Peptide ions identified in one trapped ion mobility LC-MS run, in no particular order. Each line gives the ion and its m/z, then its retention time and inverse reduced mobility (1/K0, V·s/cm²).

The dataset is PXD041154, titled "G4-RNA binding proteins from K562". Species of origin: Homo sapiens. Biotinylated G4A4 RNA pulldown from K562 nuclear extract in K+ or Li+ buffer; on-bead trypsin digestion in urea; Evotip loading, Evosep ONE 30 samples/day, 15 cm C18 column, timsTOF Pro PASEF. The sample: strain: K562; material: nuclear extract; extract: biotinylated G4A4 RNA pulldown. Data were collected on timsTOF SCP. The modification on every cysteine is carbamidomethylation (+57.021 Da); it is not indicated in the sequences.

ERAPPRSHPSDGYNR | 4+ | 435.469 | 6.2 min | 0.771
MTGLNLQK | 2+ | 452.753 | 18.0 min | 0.807
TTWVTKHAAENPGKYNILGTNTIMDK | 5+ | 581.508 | 24.0 min | 0.878
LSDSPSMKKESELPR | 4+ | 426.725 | 13.1 min | 0.782
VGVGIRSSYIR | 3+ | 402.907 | 17.7 min | 0.728
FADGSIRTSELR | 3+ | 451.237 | 17.2 min | 0.729
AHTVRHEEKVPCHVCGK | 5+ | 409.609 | 6.3 min | 0.722
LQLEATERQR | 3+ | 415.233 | 13.1 min | 0.730
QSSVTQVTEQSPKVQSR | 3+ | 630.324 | 13.3 min | 0.906
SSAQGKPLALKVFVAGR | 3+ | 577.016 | 22.2 min | 0.882
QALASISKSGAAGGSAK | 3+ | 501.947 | 11.7 min | 0.830
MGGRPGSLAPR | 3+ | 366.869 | 11.0 min | 0.742